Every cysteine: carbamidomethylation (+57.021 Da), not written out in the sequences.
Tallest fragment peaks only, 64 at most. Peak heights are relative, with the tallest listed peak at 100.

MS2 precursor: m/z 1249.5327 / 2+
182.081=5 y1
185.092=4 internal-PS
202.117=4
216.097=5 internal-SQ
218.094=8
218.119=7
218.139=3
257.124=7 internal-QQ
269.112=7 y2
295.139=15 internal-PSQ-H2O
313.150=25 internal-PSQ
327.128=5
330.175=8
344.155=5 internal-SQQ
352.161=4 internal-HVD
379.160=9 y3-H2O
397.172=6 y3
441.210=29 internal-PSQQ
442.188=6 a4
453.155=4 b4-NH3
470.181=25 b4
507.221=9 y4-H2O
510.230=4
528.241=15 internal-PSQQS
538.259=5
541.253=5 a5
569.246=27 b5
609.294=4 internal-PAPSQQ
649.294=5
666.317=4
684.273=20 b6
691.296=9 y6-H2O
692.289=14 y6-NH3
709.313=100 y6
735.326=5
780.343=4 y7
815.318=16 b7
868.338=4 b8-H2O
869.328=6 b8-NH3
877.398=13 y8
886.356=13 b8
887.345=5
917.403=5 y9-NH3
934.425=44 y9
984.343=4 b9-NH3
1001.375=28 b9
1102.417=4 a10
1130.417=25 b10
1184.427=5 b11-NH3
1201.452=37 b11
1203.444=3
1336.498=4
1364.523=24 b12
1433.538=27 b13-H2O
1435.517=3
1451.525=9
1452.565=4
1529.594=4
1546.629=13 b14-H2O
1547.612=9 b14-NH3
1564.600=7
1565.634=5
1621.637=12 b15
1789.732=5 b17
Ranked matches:
1. NSMHVDMADEAYSIGPAPSQQSY - almost certain, 99%
Mods: none; Molecular formula: C105H156N28O39S2; Mass error: -0.7 ppm; Intensity explained: 87%; Bond coverage: 16 of 22; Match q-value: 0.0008; Species: Homo sapiens; Measured neutral mass: 2497.051 Da; Peptide ends: one end was not made by the enzyme

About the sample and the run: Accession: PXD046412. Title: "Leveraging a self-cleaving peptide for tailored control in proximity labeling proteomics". Taxonomy: Homo sapiens. The sample: material: cells; extract: streptavidin pull-down of biotinylated proteins. Protein cleavage by trypsin. The data come from Q Exactive HF. These are deconvoluted peaks, so an ion of higher charge, the precursor included, can appear at its 1+ m/z.